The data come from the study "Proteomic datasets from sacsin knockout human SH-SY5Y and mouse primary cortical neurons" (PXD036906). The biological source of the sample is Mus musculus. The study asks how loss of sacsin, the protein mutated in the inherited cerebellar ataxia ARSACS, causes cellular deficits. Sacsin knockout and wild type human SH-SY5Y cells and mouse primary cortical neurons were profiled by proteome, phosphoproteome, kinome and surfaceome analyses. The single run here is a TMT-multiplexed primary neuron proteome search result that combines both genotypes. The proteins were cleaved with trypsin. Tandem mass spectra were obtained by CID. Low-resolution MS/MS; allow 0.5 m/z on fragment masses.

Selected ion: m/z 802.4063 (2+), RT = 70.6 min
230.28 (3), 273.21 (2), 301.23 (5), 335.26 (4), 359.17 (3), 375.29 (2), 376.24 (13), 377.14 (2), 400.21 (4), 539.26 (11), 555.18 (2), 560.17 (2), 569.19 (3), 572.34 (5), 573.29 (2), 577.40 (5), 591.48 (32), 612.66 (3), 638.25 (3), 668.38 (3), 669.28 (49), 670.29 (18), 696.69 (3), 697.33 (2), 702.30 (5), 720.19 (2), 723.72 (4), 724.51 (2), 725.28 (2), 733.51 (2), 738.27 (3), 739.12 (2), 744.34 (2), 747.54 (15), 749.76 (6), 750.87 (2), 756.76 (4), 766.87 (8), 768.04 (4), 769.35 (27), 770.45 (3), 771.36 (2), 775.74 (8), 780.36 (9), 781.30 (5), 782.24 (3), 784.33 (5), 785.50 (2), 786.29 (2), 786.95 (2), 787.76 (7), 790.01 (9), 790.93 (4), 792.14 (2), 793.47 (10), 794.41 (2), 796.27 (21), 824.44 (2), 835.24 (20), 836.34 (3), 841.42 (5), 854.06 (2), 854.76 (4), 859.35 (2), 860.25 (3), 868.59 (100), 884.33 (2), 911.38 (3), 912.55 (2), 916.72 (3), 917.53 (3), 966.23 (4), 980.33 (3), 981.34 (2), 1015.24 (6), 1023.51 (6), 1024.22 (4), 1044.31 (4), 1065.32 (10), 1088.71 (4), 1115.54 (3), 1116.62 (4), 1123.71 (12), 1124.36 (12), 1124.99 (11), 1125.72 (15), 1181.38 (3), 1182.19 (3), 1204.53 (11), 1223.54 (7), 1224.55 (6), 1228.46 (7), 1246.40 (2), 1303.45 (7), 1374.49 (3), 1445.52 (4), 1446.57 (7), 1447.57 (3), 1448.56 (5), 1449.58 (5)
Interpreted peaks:
769.35 → y4
835.24 → b5
376.24 → y1
1204.53 → y7
539.26 → y2
793.47 → precursor-H2O^2
1065.32 → b7
1228.46 → b8
1303.45 → y8
301.23 → b1
702.30 → b4-H2O
400.21 → b2
359.17 → y1-NH3
638.25 → y3
836.34 → b5 M+1
770.45 → y4 M+1
884.33 → y5
377.14 → y1 M+1
560.17 → b3
Peptide call: (tmt)-AVC(cam)C(cam)DMVYK(tmt)
Certainty: almost certain
PTMs: a TMT 6/10/11-plex tag on the N-terminus, carbamidomethylation on C3, carbamidomethylation on C4 and a TMT 6/10/11-plex tag on K9 | Elemental formula: C63[13C]8H116N14[15N]2O19S3 | Mass error: +0.4 ppm | Bond coverage: 8 of 8 | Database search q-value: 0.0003 | From protein: Protein piccolo (Pclo, Q9QYX7) | Residues: 2867-2875 | Measured neutral mass: 1602.798 Da | Order taken from the database: none